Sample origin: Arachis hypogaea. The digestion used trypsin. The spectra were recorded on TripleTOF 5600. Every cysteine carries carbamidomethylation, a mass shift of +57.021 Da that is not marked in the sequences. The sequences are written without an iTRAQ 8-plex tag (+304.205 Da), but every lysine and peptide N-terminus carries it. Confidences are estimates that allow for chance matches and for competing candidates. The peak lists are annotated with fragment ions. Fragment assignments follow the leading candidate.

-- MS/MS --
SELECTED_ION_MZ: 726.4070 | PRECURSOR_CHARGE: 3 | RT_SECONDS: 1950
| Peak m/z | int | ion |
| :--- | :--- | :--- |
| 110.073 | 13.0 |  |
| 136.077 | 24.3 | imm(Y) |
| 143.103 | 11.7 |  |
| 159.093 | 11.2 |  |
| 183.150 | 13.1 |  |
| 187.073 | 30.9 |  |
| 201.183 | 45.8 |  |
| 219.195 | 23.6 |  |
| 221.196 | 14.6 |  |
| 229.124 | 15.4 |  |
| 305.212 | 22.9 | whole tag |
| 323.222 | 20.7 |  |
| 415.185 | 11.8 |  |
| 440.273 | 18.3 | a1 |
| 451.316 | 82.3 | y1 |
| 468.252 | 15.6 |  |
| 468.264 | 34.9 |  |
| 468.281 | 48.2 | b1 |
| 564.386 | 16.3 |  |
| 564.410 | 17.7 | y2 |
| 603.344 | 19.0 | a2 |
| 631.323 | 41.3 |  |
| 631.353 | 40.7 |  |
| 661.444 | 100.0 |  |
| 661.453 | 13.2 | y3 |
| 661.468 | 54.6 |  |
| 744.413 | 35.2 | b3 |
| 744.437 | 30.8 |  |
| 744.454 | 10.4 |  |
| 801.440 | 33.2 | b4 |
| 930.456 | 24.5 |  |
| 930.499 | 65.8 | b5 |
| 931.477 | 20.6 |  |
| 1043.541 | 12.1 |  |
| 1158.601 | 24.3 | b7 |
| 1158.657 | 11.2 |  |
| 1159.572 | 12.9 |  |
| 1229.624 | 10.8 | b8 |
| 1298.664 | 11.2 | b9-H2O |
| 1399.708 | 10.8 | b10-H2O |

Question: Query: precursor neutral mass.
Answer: The m/z less the proton mass (1.00728), all multiplied by 3, is 2176.199 Da.

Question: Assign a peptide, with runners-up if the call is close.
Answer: YYIGEIDASTVPLK (very high, 99%)

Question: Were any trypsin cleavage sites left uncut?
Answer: It has none.

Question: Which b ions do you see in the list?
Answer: b1, b3, b4, b5, b7 and b8.

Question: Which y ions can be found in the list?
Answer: y1, y2 and y3.

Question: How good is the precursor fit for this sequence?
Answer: The expected m/z is 726.4153, making the error -11.4 ppm.